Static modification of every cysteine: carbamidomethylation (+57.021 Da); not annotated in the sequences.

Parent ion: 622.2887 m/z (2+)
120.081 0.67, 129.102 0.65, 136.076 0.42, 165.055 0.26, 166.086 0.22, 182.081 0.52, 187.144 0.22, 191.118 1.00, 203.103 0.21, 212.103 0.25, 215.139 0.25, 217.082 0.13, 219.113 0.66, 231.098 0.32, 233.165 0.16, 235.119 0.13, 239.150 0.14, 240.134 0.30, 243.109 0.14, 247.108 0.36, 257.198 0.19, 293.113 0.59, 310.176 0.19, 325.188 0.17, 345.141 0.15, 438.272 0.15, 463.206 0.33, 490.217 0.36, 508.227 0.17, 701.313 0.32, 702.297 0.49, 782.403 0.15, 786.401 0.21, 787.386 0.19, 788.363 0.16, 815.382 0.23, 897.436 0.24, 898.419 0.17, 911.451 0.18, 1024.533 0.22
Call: QNQHPNITEY
Reliability: probable, 90%
Next best: none close
Modifications: none; Chemical formula: C53H78N16O19; Calculated monoisotopic mass: 1242.5629 Da; Error: -0.1 ppm; Bonds covered: 3 of 9; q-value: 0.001; Neutral mass: 1242.563 Da
Fragment matches:
y1+ 182.081
b2+ 243.109
b4+ 508.227
y2-H2O+ 293.113
b4-H2O+ 490.217
b6-H2O+ 701.313
b6-NH3+ 702.297
b7-NH3+ 815.382
internal PNI 325.188
Y immonium 136.076

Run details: Taxonomy: Caenorhabditis elegans. The protease used was chymotrypsin.